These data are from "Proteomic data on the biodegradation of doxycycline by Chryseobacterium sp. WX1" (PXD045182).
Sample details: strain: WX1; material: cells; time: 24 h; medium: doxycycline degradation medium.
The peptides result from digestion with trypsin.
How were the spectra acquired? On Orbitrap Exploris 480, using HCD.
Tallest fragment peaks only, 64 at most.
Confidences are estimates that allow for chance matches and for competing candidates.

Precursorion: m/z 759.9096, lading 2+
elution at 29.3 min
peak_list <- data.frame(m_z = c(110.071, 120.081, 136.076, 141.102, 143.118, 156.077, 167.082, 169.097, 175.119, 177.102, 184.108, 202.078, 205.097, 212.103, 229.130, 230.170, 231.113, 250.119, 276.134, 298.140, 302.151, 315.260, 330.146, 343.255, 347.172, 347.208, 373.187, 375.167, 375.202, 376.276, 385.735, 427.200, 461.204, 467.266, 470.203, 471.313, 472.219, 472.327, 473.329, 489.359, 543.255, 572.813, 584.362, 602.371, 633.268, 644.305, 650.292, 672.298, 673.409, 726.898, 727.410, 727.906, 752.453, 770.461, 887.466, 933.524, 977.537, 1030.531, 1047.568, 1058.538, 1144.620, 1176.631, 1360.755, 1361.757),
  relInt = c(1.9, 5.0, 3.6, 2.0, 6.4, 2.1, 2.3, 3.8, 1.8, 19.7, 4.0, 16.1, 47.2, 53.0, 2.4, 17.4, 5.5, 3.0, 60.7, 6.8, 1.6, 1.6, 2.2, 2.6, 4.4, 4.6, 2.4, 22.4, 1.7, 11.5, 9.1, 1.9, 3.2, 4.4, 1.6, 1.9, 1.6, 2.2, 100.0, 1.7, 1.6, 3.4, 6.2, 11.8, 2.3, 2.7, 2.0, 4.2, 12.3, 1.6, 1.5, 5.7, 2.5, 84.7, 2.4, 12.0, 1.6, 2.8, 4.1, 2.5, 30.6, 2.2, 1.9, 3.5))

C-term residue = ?
Residue: lysine (K).

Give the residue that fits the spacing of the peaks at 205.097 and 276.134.
Spacing 71.037 -> alanine (A), residue mass 71.037.

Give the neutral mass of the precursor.
1517.805 Da, found by subtracting 1.00728 from the m/z and multiplying the difference by 2.

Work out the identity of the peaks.
120.081 imm F, 136.076 imm Y, 141.102 int PA-CO, 169.097 int PA, 177.102 a2, 184.108 int PN-CO, 205.097 b2, 212.103 int PN, 230.170 intact tag, 276.134 b3, 298.140 int PAE, 347.208 a4, 375.167 int PNY, 375.202 b4, 376.276 y1, 461.204 int YPAE, 467.266 y6++, 472.219 int PNYP, 473.329 y2, 543.255 int PNYPA, 572.813 y8++, 584.362 y3-H2O, 602.371 y3, 672.298 int PNYPAE, 673.409 y4, 752.453 y5-H2O, 770.461 y5, 933.524 y6, 1047.568 y7, 1144.620 y8

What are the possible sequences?
GFAVPNYPAEPK(+229.16)
Chance of being right: 99%

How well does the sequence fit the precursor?
By calculation the m/z is 759.9113, which means an error of -2.3 ppm.

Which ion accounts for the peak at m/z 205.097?
For m/z 205.097, the assignment is b2: the first 2 residues (GF), charge 1+.

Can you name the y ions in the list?
y1, y2, y3, y4, y5, y6, y7 and y8.